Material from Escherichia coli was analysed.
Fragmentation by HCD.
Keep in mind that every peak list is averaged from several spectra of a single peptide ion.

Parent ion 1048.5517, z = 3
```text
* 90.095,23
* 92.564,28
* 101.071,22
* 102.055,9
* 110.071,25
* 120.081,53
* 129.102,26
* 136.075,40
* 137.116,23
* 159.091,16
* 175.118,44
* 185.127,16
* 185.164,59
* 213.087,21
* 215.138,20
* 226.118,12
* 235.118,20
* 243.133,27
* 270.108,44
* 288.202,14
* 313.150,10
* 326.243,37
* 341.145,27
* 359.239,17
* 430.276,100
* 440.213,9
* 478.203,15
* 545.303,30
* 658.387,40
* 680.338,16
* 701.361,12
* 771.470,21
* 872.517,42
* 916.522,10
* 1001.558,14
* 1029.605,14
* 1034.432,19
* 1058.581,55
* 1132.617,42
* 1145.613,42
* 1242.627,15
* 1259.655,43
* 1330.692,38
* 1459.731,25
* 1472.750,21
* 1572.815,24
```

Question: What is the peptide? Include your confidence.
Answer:
1) IVILPHQDLCPDGAVLEANSGETILDAALR (confident, 99%)

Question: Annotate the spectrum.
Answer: 430.276 y4, 185.164 a2, 1058.581 y10, 175.118 y1, 270.108 internal-PDG, 1259.655 y12, 1132.617 b10, 872.517 y8, 1145.613 y11, 658.387 y6, 1330.692 y13, 326.243 b3, 545.303 y5, 243.133 internal-LE, 341.145 internal-PDGA, 110.071 H immonium, 1459.731 y14, 1572.815 y15, 101.071 Q immonium, 1472.750 b14, 771.470 y7, 213.087 internal-PD, 235.118 internal-PH, 215.138 internal-TI, 359.239 y3, 185.127 internal-AL, 478.203 internal-PHQD, 1242.627 y12-NH3, 288.202 y2, 1001.558 y9, 1029.605 b9, 701.361 b13²⁺, 916.522 b8, 102.055 E immonium, 440.213 internal-PDGAV

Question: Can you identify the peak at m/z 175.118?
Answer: That peak, m/z 175.118, is y1: the last residue (R), charge 1+.

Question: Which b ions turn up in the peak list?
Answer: b3, b8, b9, b10, b13 and b14.

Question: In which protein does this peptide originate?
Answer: 2Fe-2S ferredoxin (fdx, P0A9R4), residues 4 to 33.

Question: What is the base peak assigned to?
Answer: m/z 430.276 represents y4, namely the last 4 residues (AALR), charge 1+.